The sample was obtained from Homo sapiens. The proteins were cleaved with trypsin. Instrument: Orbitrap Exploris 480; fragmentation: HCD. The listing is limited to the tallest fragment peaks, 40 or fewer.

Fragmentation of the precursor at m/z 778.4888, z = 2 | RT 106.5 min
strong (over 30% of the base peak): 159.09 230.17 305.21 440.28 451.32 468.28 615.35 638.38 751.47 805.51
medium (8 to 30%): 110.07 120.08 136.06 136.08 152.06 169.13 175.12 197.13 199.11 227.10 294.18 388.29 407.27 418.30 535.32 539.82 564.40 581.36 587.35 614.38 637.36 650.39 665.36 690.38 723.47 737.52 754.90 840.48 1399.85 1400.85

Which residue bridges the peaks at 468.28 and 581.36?
The two peaks differ by 113.08; this matches leucine or isoleucine (L/I), residue mass 113.08.

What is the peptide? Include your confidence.
1. [TMTpro]-YLGLPGSLK[TMTpro] - 0.99

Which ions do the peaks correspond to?
m/z 468.28: b1
m/z 805.51: y5
m/z 451.32: y1
m/z 638.38: b3
m/z 305.21: cleaved tag
m/z 751.47: b4
m/z 440.28: a1
m/z 723.47: a4
m/z 136.08: imm. Y
m/z 581.36: b2
m/z 564.40: y2

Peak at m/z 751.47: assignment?
The identity of the m/z 751.47 peak is b4: the first 4 residues (YLGL), charge 1+.

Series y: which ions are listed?
y1, y2 and y5.

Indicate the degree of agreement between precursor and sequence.
Error 0.0 ppm vs. calculated m/z 778.4888.

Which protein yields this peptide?
Mannosyl-oligosaccharide glucosidase (MOGS, Q13724), residues 297 to 305.